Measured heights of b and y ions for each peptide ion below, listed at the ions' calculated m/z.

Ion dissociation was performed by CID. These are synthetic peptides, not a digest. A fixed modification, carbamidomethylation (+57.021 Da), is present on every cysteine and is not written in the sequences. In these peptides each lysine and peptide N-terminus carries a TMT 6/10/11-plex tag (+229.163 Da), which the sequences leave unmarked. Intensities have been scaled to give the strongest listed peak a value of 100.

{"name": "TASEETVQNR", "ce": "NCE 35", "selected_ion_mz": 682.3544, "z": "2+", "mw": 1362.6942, "peaks": [[289.162,8.1,"y2"],[331.218,32.4,"b1"],[373.693,8.1,"y6^2"],[402.255,18.9,"b2"],[417.220,13.5,"y3"],[438.215,2.7,"y7^2"],[481.731,8.1,"y8^2"],[489.287,21.6,"b3"],[516.289,13.5,"y4"],[517.249,29.7,"y9^2"],[617.337,94.6,"y5"],[618.330,97.3,"b4"],[746.379,70.3,"y6"],[747.372,100.0,"b5"],[848.420,56.7,"b6"],[875.422,27.0,"y7"],[947.488,59.5,"b7"],[962.454,70.3,"y8"],[1033.491,81.1,"y9"],[1075.547,48.7,"b8"],[1189.590,59.5,"b9"]]}

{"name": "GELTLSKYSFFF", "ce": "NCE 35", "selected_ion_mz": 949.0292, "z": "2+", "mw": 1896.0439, "peaks": [[287.192,2.0,"b1"],[416.234,19.0,"b2"],[529.318,12.0,"b3"],[577.808,1.0,"y7^2"],[594.374,24.0,"b7^2"],[630.366,16.0,"b4"],[675.905,22.0,"b8^2"],[684.874,5.0,"y9^2"],[710.318,17.0,"y5"],[719.421,64.0,"b9^2"],[741.416,4.0,"y10^2"],[743.450,15.0,"b5"],[792.956,93.0,"b10^2"],[805.937,2.0,"y11^2"],[830.482,9.0,"b6"],[866.490,100.0,"b11^2"],[1067.576,7.0,"y6"],[1154.608,20.0,"y7"],[1187.740,3.0,"b7"],[1267.692,9.0,"y8"],[1350.803,2.0,"b8"],[1368.740,9.0,"y9"],[1437.835,1.0,"b9"],[1481.824,7.0,"y10"],[1610.867,1.0,"y11"]]}

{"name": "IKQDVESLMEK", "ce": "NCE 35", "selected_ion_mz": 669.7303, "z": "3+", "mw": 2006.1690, "peaks": [[343.254,3.0,"b1"],[350.760,3.0,"b2^2"],[375.225,1.0,"y4^2"],[376.276,15.0,"y1"],[414.789,3.0,"b3^2"],[472.302,100.0,"b4^2"],[505.318,21.0,"y2"],[521.837,14.0,"b5^2"],[586.358,43.0,"b6^2"],[629.874,33.0,"b7^2"],[636.359,31.0,"y3"],[654.339,3.0,"y9^2"],[686.416,26.0,"b8^2"],[700.512,1.0,"b2"],[749.443,10.0,"y4"],[751.936,18.0,"b9^2"],[816.458,13.0,"b10^2"],[832.968,7.0,"y10^2"],[836.475,17.0,"y5"],[965.518,10.0,"y6"],[1064.586,27.0,"y7"],[1171.709,1.0,"b6"],[1179.613,2.0,"y8"]]}

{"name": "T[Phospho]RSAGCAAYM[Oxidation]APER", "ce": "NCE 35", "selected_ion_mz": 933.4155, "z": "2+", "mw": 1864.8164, "peaks": [[401.214,11.0,"y3"],[411.184,7.0,"b1"],[462.716,1.0,"y8^2"],[472.251,13.0,"y4"],[542.744,2.0,"b8^2"],[567.285,11.0,"b2"],[619.287,3.0,"y5"],[650.276,2.0,"y12^2"],[654.317,2.0,"b3"],[697.793,2.0,"b10^2"],[725.354,9.0,"b4"],[728.327,72.0,"y13^2"],[733.312,2.0,"b11^2"],[781.838,3.0,"b12^2"],[782.376,18.0,"b5"],[846.360,20.0,"b13^2"],[853.387,100.0,"y7"],[924.424,39.0,"y8"],[1013.444,10.0,"b7"],[1084.481,14.0,"b8"],[1141.476,16.0,"y10"],[1212.514,12.0,"y11"],[1247.544,8.0,"b9"],[1299.546,16.0,"y12"],[1394.580,10.0,"b10"],[1455.647,7.0,"y13"],[1465.617,12.0,"b11"],[1691.712,13.0,"b13"]]}

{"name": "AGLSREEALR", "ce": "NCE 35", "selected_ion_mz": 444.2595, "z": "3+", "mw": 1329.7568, "peaks": [[175.119,33.7,"y1"],[288.203,7.2,"y2"],[301.207,4.8,"b1"],[358.229,41.0,"b2"],[359.240,37.4,"y3"],[387.217,3.6,"y6^2"],[422.248,26.5,"b6^2"],[430.733,14.5,"y7^2"],[471.313,30.1,"b3"],[486.769,47.0,"b7^2"],[487.275,22.9,"y8^2"],[488.283,27.7,"y4"],[515.786,100.0,"y9^2"],[522.288,90.4,"b8^2"],[558.345,13.3,"b4"],[578.830,78.3,"b9^2"],[617.325,30.1,"y5"],[843.489,2.4,"b6"],[1043.568,3.6,"b8"]]}

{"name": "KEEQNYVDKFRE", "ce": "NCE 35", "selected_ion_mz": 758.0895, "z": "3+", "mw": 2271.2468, "peaks": [[294.218,1.2,"b1^2"],[304.162,2.4,"y2"],[358.739,7.1,"b2^2"],[404.748,100.0,"y4^2"],[423.260,13.1,"b3^2"],[451.230,7.1,"y3"],[462.261,6.0,"y5^2"],[487.290,8.3,"b4^2"],[511.795,1.2,"y6^2"],[544.311,44.1,"b5^2"],[587.428,11.9,"b1"],[593.327,10.7,"y7^2"],[625.843,39.3,"b6^2"],[650.348,9.5,"y8^2"],[675.377,14.3,"b7^2"],[716.471,27.4,"b2"],[732.890,51.2,"b8^2"],[778.899,26.2,"y10^2"],[808.488,32.1,"y4"],[843.420,4.8,"y11^2"],[845.513,27.4,"b3"],[911.519,4.8,"b9^2"],[923.515,13.1,"y5"],[973.572,3.6,"b4"],[985.054,13.1,"b10^2"],[1022.583,30.9,"y6"],[1063.104,4.8,"b11^2"],[1087.615,6.0,"b5"],[1185.646,4.8,"y7"],[1250.678,2.4,"b6"],[1299.689,4.8,"y8"],[1349.747,4.8,"b7"],[1427.748,1.2,"y9"],[1464.773,41.7,"b8"],[1685.833,1.2,"y11"]]}

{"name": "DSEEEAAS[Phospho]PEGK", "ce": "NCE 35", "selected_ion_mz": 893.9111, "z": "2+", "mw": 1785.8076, "peaks": [[345.197,10.0,"b1"],[376.276,8.0,"y1"],[432.229,4.0,"b2"],[433.297,28.0,"y2"],[449.218,1.0,"y6^2"],[561.272,9.0,"b3"],[562.340,7.0,"y3"],[659.393,100.0,"y4"],[678.300,2.0,"y10^2"],[690.314,13.0,"b4"],[721.816,4.0,"y11^2"],[819.357,26.0,"b5"],[826.391,7.0,"y5"],[961.431,18.0,"b7"],[968.465,4.0,"y7"],[1128.430,3.0,"b8"],[1226.550,2.0,"y9"],[1354.525,8.0,"b10"],[1355.593,8.0,"y10"],[1411.546,1.0,"b11"],[1442.625,6.0,"y11"]]}

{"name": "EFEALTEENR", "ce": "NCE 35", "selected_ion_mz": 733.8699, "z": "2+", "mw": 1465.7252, "peaks": [[289.162,71.0,"y2"],[324.651,1.0,"y5^2"],[359.213,52.0,"b1"],[418.204,44.0,"y3"],[506.281,28.0,"b2"],[547.247,11.0,"y4"],[635.324,98.0,"b3"],[648.295,31.0,"y5"],[706.361,71.0,"b4"],[761.379,23.0,"y6"],[819.445,83.0,"b5"],[832.416,86.0,"y7"],[920.493,40.0,"b6"],[961.458,34.0,"y8"],[1049.535,61.0,"b7"],[1108.527,74.0,"y9"],[1178.578,100.0,"b8"],[1292.621,27.0,"b9"]]}